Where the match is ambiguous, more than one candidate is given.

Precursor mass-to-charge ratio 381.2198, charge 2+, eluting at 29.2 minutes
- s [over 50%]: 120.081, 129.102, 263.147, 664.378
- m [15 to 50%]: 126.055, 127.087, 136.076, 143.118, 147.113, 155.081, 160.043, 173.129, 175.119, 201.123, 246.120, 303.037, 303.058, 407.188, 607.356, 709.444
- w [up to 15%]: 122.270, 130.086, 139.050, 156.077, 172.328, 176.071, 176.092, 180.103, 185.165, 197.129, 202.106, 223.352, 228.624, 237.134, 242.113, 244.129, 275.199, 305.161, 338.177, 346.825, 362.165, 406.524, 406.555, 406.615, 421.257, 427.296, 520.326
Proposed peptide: PGSVVFR
Assignment confidence: almost certain
Modifications: none
Elemental formula: C35H56N10O9
Theoretical neutral mass: 760.4232 Da
Backbone bonds with an ion: 5 of 6
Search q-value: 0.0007
Taxon: Homo sapiens
Residues whose order the peaks leave open: V5-F6
Annotated peaks:
120.081	Imm-F
127.087	a2
155.081	b2
175.119	y1
242.113	b3
244.129	int GSV
305.161	y2-NH3
421.257	y3
520.326	y4
607.356	y5
664.378	y6

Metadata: The sample under study is from Homo sapiens. Recorded for this sample: material: organoid conditioned medium; treatment: forskolin; dose: 10 µM; time: 24 h secretion after 5 days differentiation; extract: 10 kDa filtrate, endogenous peptides. Peptides were generated by digestion with trypsin. These are HCD spectra acquired on Q Exactive HF.